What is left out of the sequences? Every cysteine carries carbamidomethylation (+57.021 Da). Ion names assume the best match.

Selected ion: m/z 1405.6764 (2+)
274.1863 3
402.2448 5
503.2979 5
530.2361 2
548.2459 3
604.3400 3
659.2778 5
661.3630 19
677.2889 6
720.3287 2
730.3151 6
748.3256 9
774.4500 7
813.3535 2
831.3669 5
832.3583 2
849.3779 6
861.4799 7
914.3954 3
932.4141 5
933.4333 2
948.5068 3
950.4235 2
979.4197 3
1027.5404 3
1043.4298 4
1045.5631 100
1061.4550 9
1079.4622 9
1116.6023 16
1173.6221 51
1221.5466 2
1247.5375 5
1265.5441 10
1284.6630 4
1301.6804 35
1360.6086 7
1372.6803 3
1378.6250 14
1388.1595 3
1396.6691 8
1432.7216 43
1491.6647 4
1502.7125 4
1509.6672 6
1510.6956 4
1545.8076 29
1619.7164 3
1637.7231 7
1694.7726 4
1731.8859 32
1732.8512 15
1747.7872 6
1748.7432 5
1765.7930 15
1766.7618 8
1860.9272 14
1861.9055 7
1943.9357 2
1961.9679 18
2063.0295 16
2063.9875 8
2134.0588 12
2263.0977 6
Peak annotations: y2 274.1863, y3 402.2448, y4 503.2979, y5 604.3400, y6 661.3630, y7 774.4500, y8 861.4799, y9 948.5068, y10 1045.5631, y11 1116.6023, y12 1173.6221, y13 1301.6804, y14 1432.7216, y15 1545.8076, y16 1731.8859, y17 1860.9272, y18 1961.9679, y19 2063.0295, y20 2134.0588, y21 2263.0977, b6 548.2459, b7 677.2889, b8 748.3256, b9 849.3779, b10 950.4235, b11 1079.4622, b12 1265.5441, b13 1378.6250, b14 1509.6672, b15 1637.7231, b17 1765.7930, y13-NH3 1284.6630, b6-H2O 530.2361, b7-H2O 659.2778, b8-H2O 730.3151, b9-H2O 831.3669, b10-H2O 932.4141, b11-H2O 1061.4550, b12-H2O 1247.5375, b13-H2O 1360.6086, b14-H2O 1491.6647, b15-H2O 1619.7164, b17-H2O 1747.7872, b17-NH3 1748.7432, a8 720.3287, prec-H2O++ 1396.6691
Sequences that fit: {"TGQGGFEATTEWLMQGAPSSLGTTQVR": "favoured", "AGQSGFEATTEWLMQGAPSSLGTTQVR": "outside chance"}
The fragments do not clearly separate these candidates.
Neutral mass: 2809.338 Da

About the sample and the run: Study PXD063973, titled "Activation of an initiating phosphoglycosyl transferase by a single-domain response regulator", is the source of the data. Taxon: Myxococcus xanthus DK 1622. Experimental condition: strain: DK1622 background; material: cells. Cleavage enzyme: trypsin. MS instrument: Orbitrap Exploris 480 | fragmentation: HCD.